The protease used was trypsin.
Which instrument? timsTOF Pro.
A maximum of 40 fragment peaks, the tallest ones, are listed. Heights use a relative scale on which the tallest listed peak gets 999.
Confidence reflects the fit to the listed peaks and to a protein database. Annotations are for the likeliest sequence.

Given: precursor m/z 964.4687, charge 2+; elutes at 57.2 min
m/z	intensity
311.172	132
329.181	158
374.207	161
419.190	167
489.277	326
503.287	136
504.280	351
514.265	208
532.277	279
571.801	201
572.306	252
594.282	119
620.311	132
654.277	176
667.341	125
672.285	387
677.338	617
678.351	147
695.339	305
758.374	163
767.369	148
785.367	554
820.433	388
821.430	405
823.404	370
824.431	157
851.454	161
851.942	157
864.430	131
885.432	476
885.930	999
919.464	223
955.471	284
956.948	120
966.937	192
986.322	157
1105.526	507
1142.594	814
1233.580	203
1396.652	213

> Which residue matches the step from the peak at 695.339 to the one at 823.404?
Subtraction gives 128.065, which matches the residue mass of glutamine (Q) (128.059).

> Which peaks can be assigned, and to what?
374.21 int. PYI, 419.19 b4, 489.28 y4, 504.28 a5, 514.27 b5-H2O, 532.28 b5, 620.31 y5, 667.34 a6, 677.34 y6, 695.34 b6, 823.40 b7, 885.43 y15^2, 885.93 y15^2 isotope, 919.46 y8, 955.47 parent-H2O^2, 1105.53 y10, 1233.58 y11, 1396.65 y12

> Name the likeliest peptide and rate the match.
1. GTPYIYQGEEIGMTNVR (prob. 0.99)

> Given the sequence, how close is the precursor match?
With a calculated m/z of 964.4646, the error comes to +4.3 ppm.

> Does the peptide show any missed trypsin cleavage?
Zero.

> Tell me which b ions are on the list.
b4, b5, b6 and b7.

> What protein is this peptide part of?
Glycosyl hydrolase family 13 catalytic domain-containing protein (EDS130_LOCUS3052, A0A813QER8, Adineta ricciae), residues 392 to 408; the same sequence is also encoded elsewhere (other genes: 16).